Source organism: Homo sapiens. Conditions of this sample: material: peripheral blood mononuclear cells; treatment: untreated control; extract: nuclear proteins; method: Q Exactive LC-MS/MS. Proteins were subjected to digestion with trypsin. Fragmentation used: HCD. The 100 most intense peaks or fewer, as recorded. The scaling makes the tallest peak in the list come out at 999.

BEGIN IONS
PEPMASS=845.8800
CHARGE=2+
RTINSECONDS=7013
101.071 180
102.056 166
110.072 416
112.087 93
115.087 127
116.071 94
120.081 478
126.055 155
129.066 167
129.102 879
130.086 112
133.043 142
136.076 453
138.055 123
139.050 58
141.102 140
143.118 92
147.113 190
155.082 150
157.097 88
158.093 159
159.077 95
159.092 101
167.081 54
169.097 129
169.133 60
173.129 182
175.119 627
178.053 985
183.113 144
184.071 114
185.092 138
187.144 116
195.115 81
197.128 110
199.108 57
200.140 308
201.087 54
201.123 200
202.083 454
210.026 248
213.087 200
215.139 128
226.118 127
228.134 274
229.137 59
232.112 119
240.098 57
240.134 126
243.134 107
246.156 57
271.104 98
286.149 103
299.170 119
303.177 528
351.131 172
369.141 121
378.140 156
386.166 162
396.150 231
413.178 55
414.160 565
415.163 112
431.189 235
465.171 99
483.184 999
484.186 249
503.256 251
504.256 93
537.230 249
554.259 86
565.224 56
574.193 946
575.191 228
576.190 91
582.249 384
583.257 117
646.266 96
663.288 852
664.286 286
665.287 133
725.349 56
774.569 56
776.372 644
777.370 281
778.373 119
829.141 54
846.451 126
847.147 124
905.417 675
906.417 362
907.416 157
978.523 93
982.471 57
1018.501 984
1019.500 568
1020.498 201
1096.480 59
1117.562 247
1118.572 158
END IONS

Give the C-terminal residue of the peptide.
Arginine (R)

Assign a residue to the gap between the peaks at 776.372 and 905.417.
They sit 129.045 apart, and that matches glutamate (E) (residue mass 129.043).

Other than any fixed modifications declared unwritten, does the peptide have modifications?
Yes. Reportable: cyclisation to pyroglutamate on the N-terminus, carbamidomethylation on C5 and carbamidomethylation on C10.

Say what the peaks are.
101.071 = Q immonium | 102.056 = E immonium | 112.087 = R-NH3 immonium | 133.043 = C(cam) immonium | 158.093 = y_1-NH3 | 175.119 = y_1 | 185.092 = a_2 | 213.087 = b_2 | 286.149 = y_2-NH3 | 303.177 = y_2 | 386.166 = a_4 | 396.150 = b_4-H2O | 414.160 = b_4 | 415.163 = b_4 iso1 | 503.256 = y_4 | 504.256 = y_4 iso1 | 574.193 = b_5 | 575.191 = b_5 iso1 | 576.190 = b_5 iso2 | 646.266 = y_5-NH3 | 663.288 = y_5 | 664.286 = y_5 iso1 | 665.287 = y_5 iso2 | 776.372 = y_6 | 777.370 = y_6 iso1 | 778.373 = y_6 iso2 | 905.417 = y_7 | 906.417 = y_7 iso1 | 907.416 = y_7 iso2 | 1018.501 = y_8 | 1019.500 = y_8 iso1 | 1020.498 = y_8 iso2 | 1117.562 = y_9 | 1118.572 = y_9 iso1

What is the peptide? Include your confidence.
[-17.0265]-QTSNC[+57.0215]VLEIC[+57.0215]AEQR, secure, 99%

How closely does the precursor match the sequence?
Calculated m/z: 845.8798; error: +0.2 ppm.

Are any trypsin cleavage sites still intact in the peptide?
Count: 0.